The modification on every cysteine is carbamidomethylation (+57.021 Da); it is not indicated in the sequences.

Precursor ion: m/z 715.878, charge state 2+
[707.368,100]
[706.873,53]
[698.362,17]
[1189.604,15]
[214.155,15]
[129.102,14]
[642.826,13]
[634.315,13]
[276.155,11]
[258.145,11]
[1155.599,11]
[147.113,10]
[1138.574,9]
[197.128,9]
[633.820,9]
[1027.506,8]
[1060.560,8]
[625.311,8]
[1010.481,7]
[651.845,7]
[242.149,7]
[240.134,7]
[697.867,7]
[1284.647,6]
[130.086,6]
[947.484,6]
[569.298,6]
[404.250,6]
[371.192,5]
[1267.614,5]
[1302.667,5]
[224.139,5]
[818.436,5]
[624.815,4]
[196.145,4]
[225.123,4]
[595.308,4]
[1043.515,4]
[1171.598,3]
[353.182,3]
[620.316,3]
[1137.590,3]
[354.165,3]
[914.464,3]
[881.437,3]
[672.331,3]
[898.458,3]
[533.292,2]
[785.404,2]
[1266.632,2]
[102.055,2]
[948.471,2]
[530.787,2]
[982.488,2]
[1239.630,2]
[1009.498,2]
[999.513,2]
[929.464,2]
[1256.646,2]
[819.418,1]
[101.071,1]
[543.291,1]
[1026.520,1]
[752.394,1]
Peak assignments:
mz,ion
101.071,a1
102.055,imm E
129.102,y1-H2O
130.086,y1-NH3
147.113,y1
214.155,a2
224.139,b2-H2O
225.123,b2-NH3
242.149,b2
258.145,y2-H2O
276.155,y2
353.182,b3-H2O
354.165,b3-NH3
371.192,b3
404.250,y3
530.787,y8 2+
533.292,y4
543.291,int(REEK)
569.298,b9-H2O 2+
595.308,y9 2+
633.820,b10-H2O 2+
634.315,b10-NH3 2+
642.826,b10 2+
651.845,y10 2+
706.873,prec-H2O 2+
707.368,prec-NH3 2+
752.394,b6-NH3
818.436,y6
881.437,b7-NH3
898.458,b7
929.464,y7-H2O
947.484,y7
999.513,a8
1009.498,b8-H2O
1010.481,b8-NH3
1027.506,b8
1060.560,y8
1137.590,b9-H2O
1138.574,b9-NH3
1155.599,b9
1171.598,y9-H2O
1189.604,y9
1256.646,a10
1266.632,b10-H2O
1267.614,b10-NH3
1284.647,b10
Best candidate: QLEIEREEKEK - 99%
Share of listed intensity explained: 83%
Bond coverage: 9 of 10
Neutral mass: 1429.741 Da
Order not fixed by the main ion series: R6-E7

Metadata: Recorded for this sample: run type: standard. The data were collected using HCD fragmentation. Sample: chemically synthesised peptides.